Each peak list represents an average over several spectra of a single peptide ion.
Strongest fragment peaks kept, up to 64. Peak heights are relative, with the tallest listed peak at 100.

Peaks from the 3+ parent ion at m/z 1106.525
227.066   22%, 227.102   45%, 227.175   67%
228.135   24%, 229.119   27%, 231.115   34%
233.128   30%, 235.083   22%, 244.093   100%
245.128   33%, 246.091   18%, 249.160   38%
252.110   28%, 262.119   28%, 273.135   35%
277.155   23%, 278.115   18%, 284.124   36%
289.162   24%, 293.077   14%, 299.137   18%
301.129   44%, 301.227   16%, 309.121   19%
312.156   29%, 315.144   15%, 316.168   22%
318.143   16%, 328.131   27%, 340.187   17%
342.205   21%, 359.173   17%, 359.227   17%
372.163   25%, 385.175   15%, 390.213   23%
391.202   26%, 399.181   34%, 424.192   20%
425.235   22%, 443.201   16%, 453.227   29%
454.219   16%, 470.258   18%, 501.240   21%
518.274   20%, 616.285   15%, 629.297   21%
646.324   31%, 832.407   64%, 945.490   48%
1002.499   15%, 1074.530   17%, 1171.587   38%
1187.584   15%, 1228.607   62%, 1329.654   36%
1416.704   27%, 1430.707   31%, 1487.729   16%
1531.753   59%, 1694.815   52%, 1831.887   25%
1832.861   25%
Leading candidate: LLDQFNNPDNPFAHYTTTGPEIWQQTGGR [near certain, 99%]
Modifications: none | Formula: C148H213N41O47 | Calculated monoisotopic mass: 3316.5538 Da | Explained intensity: 49% | Backbone bonds with an ion: 17 of 28
Peak annotations: b2 = 227.18, internal GPE = 284.12, y3 = 289.16, internal PFA = 316.17, internal PEI = 340.19, b3 = 342.21, internal NPF = 359.17, internal AHY = 372.16, internal TGPE = 385.18, y4 = 390.21, internal WQQ = 443.20, internal PFAH = 453.23, b4 = 470.26, y5-NH3 = 501.24, y5 = 518.27, internal PFAHY = 616.29, y6-NH3 = 629.30, y6 = 646.32, y7 = 832.41, y8 = 945.49, y9 = 1074.53, y10 = 1171.59, y11 = 1228.61, y12 = 1329.65, y13 = 1430.71, y14 = 1531.75, y15 = 1694.82, y16 = 1831.89, y16 isotope = 1832.86

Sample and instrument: This one is from Escherichia coli. Fragmentation = HCD.